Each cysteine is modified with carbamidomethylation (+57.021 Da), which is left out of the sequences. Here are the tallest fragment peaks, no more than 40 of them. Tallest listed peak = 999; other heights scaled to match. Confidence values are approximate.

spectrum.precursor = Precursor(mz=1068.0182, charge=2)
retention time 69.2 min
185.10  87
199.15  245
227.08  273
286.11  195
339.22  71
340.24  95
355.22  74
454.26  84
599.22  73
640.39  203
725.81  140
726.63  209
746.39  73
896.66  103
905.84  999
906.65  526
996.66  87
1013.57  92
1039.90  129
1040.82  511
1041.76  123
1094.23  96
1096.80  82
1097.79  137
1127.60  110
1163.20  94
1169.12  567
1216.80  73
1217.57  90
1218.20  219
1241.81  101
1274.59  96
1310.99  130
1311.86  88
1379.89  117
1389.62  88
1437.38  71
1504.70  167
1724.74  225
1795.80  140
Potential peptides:
* LLLAGYDDFNCNVWDALK[+8.0142] (0.99)
PTMs: a heavy SILAC label on K18
Calculated mass: 2134.0285 Da
Precursor error: -3.1 ppm
Share of listed intensity explained: 28%
Bonds covered: 11 of 17
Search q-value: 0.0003
Species: Homo sapiens
Observed mass: 2134.022 Da
Peak assignments:
339.22  y3 +ALK[+8.0142]
454.26  y4 +D
640.39  y5 +W
1013.57  y8 +CNV
1127.60  y9 +N
1274.59  y10 +F
1389.62  y11 +D
1504.70  y12 +D
1724.74  y14 +GY
1795.80  y15 +A
227.08  b2 +LL
340.24  b3 +L
746.39  b7
199.15  a2

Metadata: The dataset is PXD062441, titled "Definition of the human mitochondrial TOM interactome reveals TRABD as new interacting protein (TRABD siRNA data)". The analysed material came from Homo sapiens. Recorded for this sample: strain: HEK293 Flp-In T-REx; material: whole cell lysate; medium: SILAC DMEM high glucose with 10% dialyzed FBS; time: 72 h after siRNA transfection; silac mix: TRABD siRNA versus non-targeting siRNA. The sample was digested using trypsin. Spectra from Orbitrap Ascend, fragmentation method HCD. Fragments were measured at unit resolution, so match them within 0.5 m/z.